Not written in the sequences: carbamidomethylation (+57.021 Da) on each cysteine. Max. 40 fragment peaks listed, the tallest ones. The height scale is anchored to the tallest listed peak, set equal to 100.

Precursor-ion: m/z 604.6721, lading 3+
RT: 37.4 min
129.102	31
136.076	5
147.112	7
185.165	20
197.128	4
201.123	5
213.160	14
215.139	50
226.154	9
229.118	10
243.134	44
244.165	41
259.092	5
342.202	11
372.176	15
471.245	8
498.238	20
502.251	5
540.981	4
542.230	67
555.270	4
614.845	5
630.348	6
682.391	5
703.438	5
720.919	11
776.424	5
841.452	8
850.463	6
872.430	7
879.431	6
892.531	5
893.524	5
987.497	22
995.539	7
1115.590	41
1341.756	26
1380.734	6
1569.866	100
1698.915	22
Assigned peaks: 147.112 (y(1) +K); 244.165 (y(2) +P); 502.251 (y(4) +EE); 630.348 (y(5) +K); 987.497 (y(8) +EEV); 1115.590 (y(9) +K); 614.845 (y(10) 2+ +L); 1341.756 (y(11) +L); 720.919 (y(12) 2+ +V); 1569.866 (y(13) +E); 1698.915 (y(14) +E); 243.134 (b(2) +LE); 372.176 (b(3) +E); 471.245 (b(4) +V); 129.102 (y(1)-H2O); 226.154 (y(2)-H2O); 841.452 (y(14)-NH3 2+); 215.139 (a(2)); 185.165 (VL-CO internal); 201.123 (EV-CO internal); 213.160 (VL internal); 229.118 (EV internal); 259.092 (EE internal); 342.202 (EVL internal)
Assignment: LEEVLLKEEVKEEPK
Conf.: firm, 99%
Explained intensity: 76%; Backbone bonds with an ion: 11 of 14; Protein: Circumsporozoite protein (PF3D7_0220000, O96275); Protein's organism: Plasmodium falciparum; Measured neutral mass: 1810.994 Da

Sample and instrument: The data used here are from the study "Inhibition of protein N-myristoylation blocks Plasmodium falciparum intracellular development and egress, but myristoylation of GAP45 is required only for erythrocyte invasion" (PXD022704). Material from Plasmodium falciparum 3D7 was analysed. The study tests how inhibiting N-myristoyltransferase with IMP-1002 during schizogony affects protein myristoylation in synchronized blood-stage Plasmodium falciparum. Parasites were metabolically labelled with the myristic acid analogue YnMyr for 11 hours (34 to 45 hours post-invasion) in the presence of IMP-1002 or DMSO. Labelled proteins were click-tagged, enriched on neutravidin and quantified label-free, with 3 biological replicates each injected 3 times. The sample: strain: 3D7; material: schizont-stage parasites (saponin-lysed infected erythrocytes); treatment: vehicle (DMSO); time: 11 hours labelling, 34 to 45 hours post-invasion; medium: RPMI 1640 with Albumax II; extract: YnMyr-labelled proteins, neutravidin enriched. Protein cleavage by trypsin. Mass spectrometer: Q Exactive.